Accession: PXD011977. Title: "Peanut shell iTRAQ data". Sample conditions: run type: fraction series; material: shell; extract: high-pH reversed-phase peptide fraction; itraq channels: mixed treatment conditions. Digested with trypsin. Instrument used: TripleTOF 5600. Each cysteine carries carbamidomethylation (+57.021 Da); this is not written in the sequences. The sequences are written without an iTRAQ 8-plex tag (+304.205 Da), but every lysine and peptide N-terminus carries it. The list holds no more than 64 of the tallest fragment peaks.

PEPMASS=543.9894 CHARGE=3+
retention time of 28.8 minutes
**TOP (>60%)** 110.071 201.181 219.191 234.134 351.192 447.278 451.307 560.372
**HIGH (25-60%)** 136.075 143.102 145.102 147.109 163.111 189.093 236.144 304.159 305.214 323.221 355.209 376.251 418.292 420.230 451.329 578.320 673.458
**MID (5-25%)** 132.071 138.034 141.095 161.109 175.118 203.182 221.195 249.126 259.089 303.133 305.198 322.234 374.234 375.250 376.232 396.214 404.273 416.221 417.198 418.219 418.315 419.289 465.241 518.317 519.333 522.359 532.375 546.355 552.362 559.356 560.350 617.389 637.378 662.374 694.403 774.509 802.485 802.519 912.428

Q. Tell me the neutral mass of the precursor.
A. Multiplying (m/z − 1.00728) by 3 gives a neutral mass of 1628.946 Da.

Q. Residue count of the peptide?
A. The peptide has 9 residues.

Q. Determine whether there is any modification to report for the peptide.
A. No, none to report.

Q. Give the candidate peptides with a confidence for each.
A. AAILEFETK (prob. 0.95)

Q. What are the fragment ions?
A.
552.362 y2
376.251 b1
447.278 b2
560.372 b3
673.458 b4
802.485 b5
419.289 a2
532.375 a3
305.214 whole tag

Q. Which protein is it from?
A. Uncharacterized protein (Ahy_A08g037716, A0A445BRQ1), residues 120 to 128 (shared; other genes: 1).